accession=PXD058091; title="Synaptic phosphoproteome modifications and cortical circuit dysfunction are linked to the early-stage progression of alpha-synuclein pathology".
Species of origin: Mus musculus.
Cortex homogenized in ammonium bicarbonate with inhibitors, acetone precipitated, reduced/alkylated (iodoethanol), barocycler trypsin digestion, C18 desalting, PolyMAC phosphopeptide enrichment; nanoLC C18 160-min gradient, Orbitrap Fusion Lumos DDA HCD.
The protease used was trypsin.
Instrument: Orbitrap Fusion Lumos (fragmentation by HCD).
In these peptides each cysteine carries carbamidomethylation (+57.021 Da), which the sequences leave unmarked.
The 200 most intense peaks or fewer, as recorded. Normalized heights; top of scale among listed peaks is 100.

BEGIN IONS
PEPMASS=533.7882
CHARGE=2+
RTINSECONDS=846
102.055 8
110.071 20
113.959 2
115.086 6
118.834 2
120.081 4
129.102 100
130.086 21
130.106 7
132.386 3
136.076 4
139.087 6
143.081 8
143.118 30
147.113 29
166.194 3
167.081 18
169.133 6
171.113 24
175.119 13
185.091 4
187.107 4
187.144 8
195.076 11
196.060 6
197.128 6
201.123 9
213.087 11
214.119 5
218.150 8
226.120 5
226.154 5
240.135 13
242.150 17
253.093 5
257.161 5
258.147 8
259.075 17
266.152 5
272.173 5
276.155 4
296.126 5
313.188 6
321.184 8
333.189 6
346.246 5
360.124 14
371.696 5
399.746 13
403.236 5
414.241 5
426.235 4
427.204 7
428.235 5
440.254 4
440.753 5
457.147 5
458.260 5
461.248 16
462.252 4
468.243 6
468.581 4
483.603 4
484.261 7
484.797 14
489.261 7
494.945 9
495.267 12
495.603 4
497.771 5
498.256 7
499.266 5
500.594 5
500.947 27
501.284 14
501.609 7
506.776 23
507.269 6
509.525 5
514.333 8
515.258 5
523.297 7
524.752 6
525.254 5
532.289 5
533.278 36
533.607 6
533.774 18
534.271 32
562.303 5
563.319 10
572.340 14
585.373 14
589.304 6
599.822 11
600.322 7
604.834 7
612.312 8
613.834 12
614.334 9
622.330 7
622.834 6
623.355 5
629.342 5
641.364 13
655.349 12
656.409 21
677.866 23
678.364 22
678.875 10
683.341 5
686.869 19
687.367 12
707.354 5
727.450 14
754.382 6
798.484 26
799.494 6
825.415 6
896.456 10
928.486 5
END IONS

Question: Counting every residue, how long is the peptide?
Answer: Residues: 11.

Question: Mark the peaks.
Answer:
147.113  y(1) +K
612.312  y(5)
683.341  y(6) +A
754.382  y(7) +A
825.415  y(8) +A
896.456  y(9) +A
171.113  b(2) +AV
242.150  b(3) +A
313.188  b(4) +A
129.102  y(1)-18
130.086  y(1)-17
514.333  y(5)-98
585.373  y(6)-98
656.409  y(7)-98
727.450  y(8)-98
798.484  y(9)-98
399.746  y(9)-98^2+
489.261  y(10)-18^2+
143.118  a(2)
484.797  parent-98^2+
214.119  int. AAA
130.106  y(1)-18 isotope
799.494  y(9)-98 isotope

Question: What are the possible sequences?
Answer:
#1 AVAAAAGS(ph)LKK, firm, 99%

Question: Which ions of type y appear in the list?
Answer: y1, y5, y6, y7, y8 and y9.